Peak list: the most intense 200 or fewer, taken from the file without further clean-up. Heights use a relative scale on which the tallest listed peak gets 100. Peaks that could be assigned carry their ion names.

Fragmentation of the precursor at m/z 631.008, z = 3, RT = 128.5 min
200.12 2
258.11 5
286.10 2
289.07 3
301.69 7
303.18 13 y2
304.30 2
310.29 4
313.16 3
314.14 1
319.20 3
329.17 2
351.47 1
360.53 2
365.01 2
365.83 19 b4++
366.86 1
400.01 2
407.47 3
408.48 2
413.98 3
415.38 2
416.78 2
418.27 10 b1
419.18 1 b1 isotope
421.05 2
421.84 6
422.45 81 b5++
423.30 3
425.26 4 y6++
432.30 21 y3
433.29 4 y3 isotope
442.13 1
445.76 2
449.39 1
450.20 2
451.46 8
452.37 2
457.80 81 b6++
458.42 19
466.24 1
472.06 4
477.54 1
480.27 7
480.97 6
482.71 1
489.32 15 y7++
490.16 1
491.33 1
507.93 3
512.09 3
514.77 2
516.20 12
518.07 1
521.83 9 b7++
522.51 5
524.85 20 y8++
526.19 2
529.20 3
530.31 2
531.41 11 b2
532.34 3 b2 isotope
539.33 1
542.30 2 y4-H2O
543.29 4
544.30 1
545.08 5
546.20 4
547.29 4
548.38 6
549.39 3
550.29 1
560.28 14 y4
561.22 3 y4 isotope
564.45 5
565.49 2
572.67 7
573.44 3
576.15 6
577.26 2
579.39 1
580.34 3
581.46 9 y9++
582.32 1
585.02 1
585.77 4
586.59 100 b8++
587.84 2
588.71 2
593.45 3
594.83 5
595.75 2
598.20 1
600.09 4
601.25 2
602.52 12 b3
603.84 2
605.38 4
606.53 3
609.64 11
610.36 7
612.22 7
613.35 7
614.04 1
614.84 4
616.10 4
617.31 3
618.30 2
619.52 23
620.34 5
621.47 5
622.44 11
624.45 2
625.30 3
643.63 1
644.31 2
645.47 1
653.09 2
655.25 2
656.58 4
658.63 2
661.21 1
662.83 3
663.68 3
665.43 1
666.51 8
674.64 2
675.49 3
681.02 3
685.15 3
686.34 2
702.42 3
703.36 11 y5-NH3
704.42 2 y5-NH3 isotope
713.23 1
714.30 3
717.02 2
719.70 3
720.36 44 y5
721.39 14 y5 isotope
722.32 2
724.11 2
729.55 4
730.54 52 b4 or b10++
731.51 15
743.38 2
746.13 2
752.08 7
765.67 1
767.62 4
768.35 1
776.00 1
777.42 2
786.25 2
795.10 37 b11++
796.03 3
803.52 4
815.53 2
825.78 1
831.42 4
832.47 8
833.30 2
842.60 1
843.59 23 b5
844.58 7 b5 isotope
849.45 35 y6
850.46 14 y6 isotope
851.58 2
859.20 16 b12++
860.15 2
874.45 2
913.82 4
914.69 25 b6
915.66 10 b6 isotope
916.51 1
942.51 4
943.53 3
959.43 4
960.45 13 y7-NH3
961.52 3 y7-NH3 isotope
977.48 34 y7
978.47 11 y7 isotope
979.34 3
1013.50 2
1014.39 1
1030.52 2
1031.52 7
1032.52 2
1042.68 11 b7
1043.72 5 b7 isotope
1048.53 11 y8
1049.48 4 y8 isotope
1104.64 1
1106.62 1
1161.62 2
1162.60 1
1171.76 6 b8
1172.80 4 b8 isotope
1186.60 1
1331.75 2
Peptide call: (+304.21)-LLAQLAQEC(+57.02)QEQR (confidence 0.99)
Modifications: a TMTpro tag on the N-terminus and carbamidomethylation on C9
Bond coverage: 12 of 12
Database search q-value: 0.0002
Protein match: 1-phosphatidylinositol 4,5-bisphosphate phosphodiesterase beta-3 (PLCB3, Q01970)
Protein positions: 1168-1180
Neutral mass: 1890.002 Da
Order not shown by the fragments: none

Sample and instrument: This one is from Homo sapiens. Experimental condition: strain: HEK293A; material: cells; extract: streptavidin pulldown of biotinylated proteins; multiplexed conditions: Galphaq(Q209L)-TurboID, Galphaq(wild type)-TurboID, TurboID-CaaX control. The proteins had been digested by trypsin. Run on Orbitrap Fusion, fragmented with CID. The fragment scans are low resolution (about ±0.5 m/z).